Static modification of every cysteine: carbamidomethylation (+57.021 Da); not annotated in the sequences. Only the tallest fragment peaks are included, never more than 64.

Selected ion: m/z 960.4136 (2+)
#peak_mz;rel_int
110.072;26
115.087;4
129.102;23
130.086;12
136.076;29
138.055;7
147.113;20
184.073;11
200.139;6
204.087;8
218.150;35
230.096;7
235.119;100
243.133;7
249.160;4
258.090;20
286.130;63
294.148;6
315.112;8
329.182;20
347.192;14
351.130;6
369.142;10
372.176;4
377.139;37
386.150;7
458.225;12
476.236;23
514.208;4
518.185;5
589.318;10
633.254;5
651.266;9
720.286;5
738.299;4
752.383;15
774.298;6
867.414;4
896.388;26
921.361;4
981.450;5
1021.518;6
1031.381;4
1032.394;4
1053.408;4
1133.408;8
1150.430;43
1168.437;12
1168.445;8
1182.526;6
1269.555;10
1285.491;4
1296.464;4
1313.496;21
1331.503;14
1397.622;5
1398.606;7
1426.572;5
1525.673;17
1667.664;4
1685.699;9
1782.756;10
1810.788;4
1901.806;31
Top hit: HPCGAGASSNNDYIEEAK 0.99
Mods: only the fixed ones; Calculated monoisotopic mass: 1918.8116 Da; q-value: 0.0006; From protein: Egalitarian protein homolog (LOC118275159, A0A2H1W5M0); Stretches of unproven order: G4-A5, G6-A7, S9-N10
Annotation:
| m/z | ion |
|---|---|
| 235.119 | b2 |
| 1150.430 | b12-H2O |
| 377.139 | b3-H2O |
| 218.150 | y2 |
| 136.076 | Imm-Y |
| 110.072 | Imm-H |
| 129.102 | y1-H2O |
| 476.236 | y4 |
| 1313.496 | b13-H2O |
| 147.113 | y1 |
| 329.182 | y3-H2O |
| 258.090 | PC internal |
| 1525.673 | y15 |
| 752.383 | y6 |
| 1331.503 | b13 |
| 347.192 | y3 |
| 130.086 | y1-NH3 |
| 458.225 | y4-H2O |
| 589.318 | y5 |
| 1269.555 | y11 |
| 1782.756 | y17 |
| 651.266 | b7 |
| 1685.699 | y16 |
| 1168.445 | b12 |
| 315.112 | PCG internal |
| 230.096 | PC-CO internal |
| 243.133 | IE internal |
| 386.150 | PCGA internal |
| 200.139 | y2-H2O |
| 1182.526 | y10 |
| 1397.622 | y13 |
| 1426.572 | b14-H2O |
| 633.254 | b7-H2O |
| 981.450 | y8 |
| 720.286 | b8-H2O |
| 514.208 | PCGAGA internal |
| 867.414 | y7 |
| 738.299 | b8 |
| 921.361 | b10-H2O |
| 372.176 | IEE internal |
| 1053.408 | b11 |

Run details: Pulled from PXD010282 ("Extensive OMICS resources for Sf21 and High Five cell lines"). Organisms in this study: Spodoptera frugiperda and Trichoplusia ni. Recorded for this sample: strain: Sf21; material: cells; extract: tryptic peptides, high pH reversed-phase prefractionated; method: MaxQuant Andromeda peak list, HCD FTMS. The digesting enzyme was trypsin. The peak lists were processed by MaxQuant, which moves fragments of known charge to their 1+ m/z.